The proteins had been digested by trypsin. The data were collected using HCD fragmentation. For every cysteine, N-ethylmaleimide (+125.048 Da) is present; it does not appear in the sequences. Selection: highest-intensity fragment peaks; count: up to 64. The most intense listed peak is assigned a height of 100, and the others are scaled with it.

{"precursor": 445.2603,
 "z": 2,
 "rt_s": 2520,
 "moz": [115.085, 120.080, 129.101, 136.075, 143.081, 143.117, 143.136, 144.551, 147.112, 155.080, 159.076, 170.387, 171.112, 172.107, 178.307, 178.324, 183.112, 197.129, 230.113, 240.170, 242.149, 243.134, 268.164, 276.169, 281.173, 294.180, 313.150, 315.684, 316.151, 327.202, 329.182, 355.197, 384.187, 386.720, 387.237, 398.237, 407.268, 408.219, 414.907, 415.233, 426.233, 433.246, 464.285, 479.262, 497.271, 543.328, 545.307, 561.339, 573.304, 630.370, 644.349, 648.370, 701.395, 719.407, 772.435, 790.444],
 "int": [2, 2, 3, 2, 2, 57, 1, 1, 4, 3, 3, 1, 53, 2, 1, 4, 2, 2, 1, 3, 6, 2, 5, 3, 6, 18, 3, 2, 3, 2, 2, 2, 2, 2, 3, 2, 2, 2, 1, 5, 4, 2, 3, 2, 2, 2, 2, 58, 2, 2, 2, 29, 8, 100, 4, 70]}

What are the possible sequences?
VAASPGIFK
Certainty: firm

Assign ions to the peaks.
115.09 → int(AA-CO)
120.08 → imm. F
129.10 → y1-H2O
143.08 → int(AA)
143.12 → a2
147.11 → y1
155.08 → int(PG)
159.08 → int(AS)
171.11 → b2
230.11 → int(AAS)
242.15 → b3
268.16 → int(PGI)
276.17 → y2-H2O
281.17 → y5(2+)
294.18 → y2
313.15 → int(ASPG)
315.68 → y6-H2O(2+)
329.18 → b4
355.20 → int(SPGI)
386.72 → y8-H2O(2+)
398.24 → a5
407.27 → y3
408.22 → b5-H2O
415.23 → int(PGIF)
426.23 → b5
464.29 → y4
561.34 → y5
648.37 → y6
701.40 → y7-H2O
719.41 → y7
772.44 → y8-H2O
790.44 → y8

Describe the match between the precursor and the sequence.
The calculated m/z equals 445.2607; accordingly, the error equals -1.0 ppm.

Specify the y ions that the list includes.
y1, y2, y3, y4, y5, y6, y7 and y8.

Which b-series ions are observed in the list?
b2, b3, b4 and b5.

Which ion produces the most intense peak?
What appears at m/z 719.407 is y7, namely the last 7 residues (ASPGIFK), charge 1+.